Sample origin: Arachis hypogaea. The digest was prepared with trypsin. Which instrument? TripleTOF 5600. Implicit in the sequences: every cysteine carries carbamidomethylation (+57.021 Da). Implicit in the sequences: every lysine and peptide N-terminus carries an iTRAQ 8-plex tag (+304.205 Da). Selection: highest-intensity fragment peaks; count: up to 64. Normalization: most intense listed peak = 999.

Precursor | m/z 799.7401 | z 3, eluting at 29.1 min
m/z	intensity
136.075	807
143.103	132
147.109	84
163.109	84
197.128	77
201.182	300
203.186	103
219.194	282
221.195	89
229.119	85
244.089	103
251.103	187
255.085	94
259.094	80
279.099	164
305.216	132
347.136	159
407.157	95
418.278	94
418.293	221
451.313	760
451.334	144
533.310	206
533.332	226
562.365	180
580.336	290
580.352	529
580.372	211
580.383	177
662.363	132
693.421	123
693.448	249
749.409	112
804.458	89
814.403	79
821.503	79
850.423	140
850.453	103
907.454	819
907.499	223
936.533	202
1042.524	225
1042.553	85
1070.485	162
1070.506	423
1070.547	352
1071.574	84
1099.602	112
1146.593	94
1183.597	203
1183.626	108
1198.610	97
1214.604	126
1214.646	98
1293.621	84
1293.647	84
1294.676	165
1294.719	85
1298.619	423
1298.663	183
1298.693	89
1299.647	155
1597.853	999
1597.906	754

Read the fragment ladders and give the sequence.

The 3+ precursor at m/z 799.7401 corresponds to a neutral mass of 2396.198 Da.

y-ion series, C-terminus onward, starting at 19.018 (water plus a proton):
y1 451.313: +432.295 = K(+304.21)
y2 580.352: +129.039 = E
y3 693.448: +113.096 = L/I
y4 821.503: +128.055 = Q
y5 936.533: +115.030 = D
y6 1099.602: +163.069 = Y
From the final y ion to the whole peptide (MH+): 1297.60 = unidentified residues

In the b series, reading runs from the N-terminus and begins at a proton (1.007):
b1 418.293: +417.286 = L/I with the terminal +304.21
b2 533.332: +115.039 = D
b3 662.363: +129.031 = E
b4 749.409: +87.046 = S
b5 850.453: +101.044 = T
b7 1070.547: +220.094 = a gap, perhaps G + Y
b8 1183.626: +113.079 = L/I
b9 1298.663: +115.037 = D

Reading, N- to C-terminus: LDEST[220.094 Da]LDYDQLEK (unresolved stretches are given as masses). Leu and Ile weigh the same, so both are written L.

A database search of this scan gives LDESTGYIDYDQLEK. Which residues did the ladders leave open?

- GY: calculated 220.085, observed 220.094
Calculated mass 2396.221 Da; observed 2396.198 Da.

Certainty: firm
Assigned peaks:
ion	m/z
immonium Y	136.075
whole tag	305.216
internal YDQ	407.157
b(1)	418.293
y(1)	451.313
b(2)	533.332
y(2)	580.352
b(3)	662.363
y(3)	693.448
b(4)	749.409
y(4)	821.503
b(5)	850.453
b(6)	907.454
y(5)	936.533
b(7)	1070.547
y(6)	1099.602
b(8)	1183.626
y(7)	1214.604
b(9)	1298.663